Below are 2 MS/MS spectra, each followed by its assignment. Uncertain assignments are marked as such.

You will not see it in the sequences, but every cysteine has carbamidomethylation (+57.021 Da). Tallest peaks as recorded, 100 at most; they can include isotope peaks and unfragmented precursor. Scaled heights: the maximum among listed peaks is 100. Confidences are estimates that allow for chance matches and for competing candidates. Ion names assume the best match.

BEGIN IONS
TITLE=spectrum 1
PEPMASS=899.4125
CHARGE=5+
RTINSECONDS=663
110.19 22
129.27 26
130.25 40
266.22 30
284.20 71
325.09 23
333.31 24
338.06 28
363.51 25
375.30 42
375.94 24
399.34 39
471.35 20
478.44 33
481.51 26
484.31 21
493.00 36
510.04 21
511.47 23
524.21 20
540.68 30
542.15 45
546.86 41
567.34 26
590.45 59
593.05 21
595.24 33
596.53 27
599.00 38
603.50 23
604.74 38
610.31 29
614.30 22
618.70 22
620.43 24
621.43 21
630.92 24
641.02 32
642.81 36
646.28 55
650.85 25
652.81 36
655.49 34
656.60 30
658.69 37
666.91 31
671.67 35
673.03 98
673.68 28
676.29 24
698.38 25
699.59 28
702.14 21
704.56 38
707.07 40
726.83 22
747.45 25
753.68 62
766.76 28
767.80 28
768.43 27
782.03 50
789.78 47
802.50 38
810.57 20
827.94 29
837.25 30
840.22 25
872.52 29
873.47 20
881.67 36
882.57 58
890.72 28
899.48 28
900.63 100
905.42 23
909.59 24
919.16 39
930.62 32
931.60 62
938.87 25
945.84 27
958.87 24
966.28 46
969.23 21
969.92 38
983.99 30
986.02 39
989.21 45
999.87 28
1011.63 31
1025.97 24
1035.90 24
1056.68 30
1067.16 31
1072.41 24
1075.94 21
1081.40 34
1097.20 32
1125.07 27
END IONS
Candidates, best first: unassigned
Neutral mass: 4492.026 Da

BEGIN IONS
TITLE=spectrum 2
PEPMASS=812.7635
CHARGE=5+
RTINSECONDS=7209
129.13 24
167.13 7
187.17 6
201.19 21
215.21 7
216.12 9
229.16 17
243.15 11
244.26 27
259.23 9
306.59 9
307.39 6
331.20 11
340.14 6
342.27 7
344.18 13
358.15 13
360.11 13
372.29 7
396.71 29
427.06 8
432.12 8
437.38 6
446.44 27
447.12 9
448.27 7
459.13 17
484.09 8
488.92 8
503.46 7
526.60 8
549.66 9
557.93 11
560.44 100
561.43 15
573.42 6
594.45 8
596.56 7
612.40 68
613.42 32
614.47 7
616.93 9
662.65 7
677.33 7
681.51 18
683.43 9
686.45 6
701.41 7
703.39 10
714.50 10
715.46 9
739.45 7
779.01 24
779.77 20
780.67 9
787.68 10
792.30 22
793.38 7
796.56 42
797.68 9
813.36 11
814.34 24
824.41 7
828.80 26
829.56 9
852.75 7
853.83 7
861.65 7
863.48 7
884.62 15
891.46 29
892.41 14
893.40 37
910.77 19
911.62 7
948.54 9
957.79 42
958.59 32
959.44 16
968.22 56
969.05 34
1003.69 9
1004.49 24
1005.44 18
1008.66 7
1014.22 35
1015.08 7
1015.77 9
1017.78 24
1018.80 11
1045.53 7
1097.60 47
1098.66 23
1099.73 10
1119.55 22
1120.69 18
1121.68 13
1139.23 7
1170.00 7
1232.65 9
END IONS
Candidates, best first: no reliable match
Neutral mass: 4058.781 Da

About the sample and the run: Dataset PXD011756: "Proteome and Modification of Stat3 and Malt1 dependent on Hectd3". Sample species: Homo sapiens. The study asks whether the E3 ubiquitin ligase Hectd3 polyubiquitinates Stat3 and Malt1, which drive pathogenic Th17 cells in a mouse model of multiple sclerosis. HEK293T cells were co-transfected with HA-ubiquitin and Flag-Stat3 or Flag-Malt1A, with or without Xpress-Hectd3. Flag immunoprecipitates were analysed by LC-MS/MS to map ubiquitinated lysines. Anti-Flag M2 immunoprecipitation, glycine elution; DTT/iodoacetamide, LysC then trypsin digestion, C18 desalting; self-packed C18 nanoLC 120 min gradient on Orbitrap Fusion, top-speed DDA, HCD ion trap MS/MS; searched for lysine ubiquitination (GG). Sample conditions: strain: HEK293T; material: cells; treatment: no Hectd3 co-transfection; bait: Flag-Stat3 with HA-ubiquitin; extract: anti-Flag immunoprecipitation. Proteolysis was carried out with trypsin. Data were collected with HCD fragmentation on LTQ FT. MS2 resolution: low (0.5 m/z tolerance).